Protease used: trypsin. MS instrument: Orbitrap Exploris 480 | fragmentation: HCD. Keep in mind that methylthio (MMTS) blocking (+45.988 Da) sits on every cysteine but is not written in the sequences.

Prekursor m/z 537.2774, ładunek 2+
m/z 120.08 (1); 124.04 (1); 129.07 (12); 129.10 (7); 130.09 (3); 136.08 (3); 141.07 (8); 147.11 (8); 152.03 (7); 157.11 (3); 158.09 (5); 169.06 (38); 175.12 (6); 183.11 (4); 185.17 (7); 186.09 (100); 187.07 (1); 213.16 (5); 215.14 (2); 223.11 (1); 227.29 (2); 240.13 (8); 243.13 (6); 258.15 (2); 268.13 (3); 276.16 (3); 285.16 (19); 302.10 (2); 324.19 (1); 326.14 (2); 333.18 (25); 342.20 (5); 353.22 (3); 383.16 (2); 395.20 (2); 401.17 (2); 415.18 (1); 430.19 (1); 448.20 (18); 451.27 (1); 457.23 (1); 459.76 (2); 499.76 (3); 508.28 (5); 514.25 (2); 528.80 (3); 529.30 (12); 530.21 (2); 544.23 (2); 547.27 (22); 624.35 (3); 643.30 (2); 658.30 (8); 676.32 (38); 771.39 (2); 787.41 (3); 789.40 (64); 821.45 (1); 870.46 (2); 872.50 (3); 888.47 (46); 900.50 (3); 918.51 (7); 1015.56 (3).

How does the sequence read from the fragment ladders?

The precursor ion (m/z 537.2774, charge 2+) has a neutral mass of 1072.540 Da.

y-ion series, C-terminus onward, starting at 19.018 (water plus a proton):
y1 147.11: +128.09 = K
y2 276.16: +129.05 = E
y3 333.18: +57.02 = G
y4 448.20: +115.02 = D
y5 547.27: +99.07 = V
y6 676.32: +129.05 = E
y7 789.40: +113.08 = L/I
y8 888.47: +99.07 = V
From the last y ion up to MH+: 185.08 = a mass that would fit A + N, or G + Q

The b ions, taken from the N-terminus, build up from a proton (1.007):
b2 186.09: +185.08 = a mass that would fit A + N, or G + Q
b3 285.16: +99.07 = V

Together the steps give <gap 185.08>VLEVDGEK, with each open stretch written as its mass. I and L are not distinguished.

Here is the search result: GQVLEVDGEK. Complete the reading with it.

GQ weighs 185.080, for the gap of 185.08.
The peptide's calculated mass is 1072.540 Da.

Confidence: 99%
Peak annotations: 147.11 -> y1, 276.16 -> y2, 333.18 -> y3, 448.20 -> y4, 547.27 -> y5, 676.32 -> y6, 789.40 -> y7, 395.20 -> y7^2+, 888.47 -> y8, 186.09 -> b2, 285.16 -> b3, 129.10 -> y1-18, 130.09 -> y1-17, 258.15 -> y2-18, 430.19 -> y4-18, 658.30 -> y6-18, 771.39 -> y7-18, 870.46 -> y8-18, 499.76 -> y9-18^2+, 169.06 -> b2-17, 268.13 -> b3-17, 158.09 -> a2, 185.17 -> int(VL-28), 187.07 -> int(GE), 213.16 -> int(VL), 215.14 -> int(LE-28), 243.13 -> int(LE), 302.10 -> int(DGE), 324.19 -> int(VLE-18), 342.20 -> int(VLE), 401.17 -> int(EVDG), 457.23 -> int(LEVD)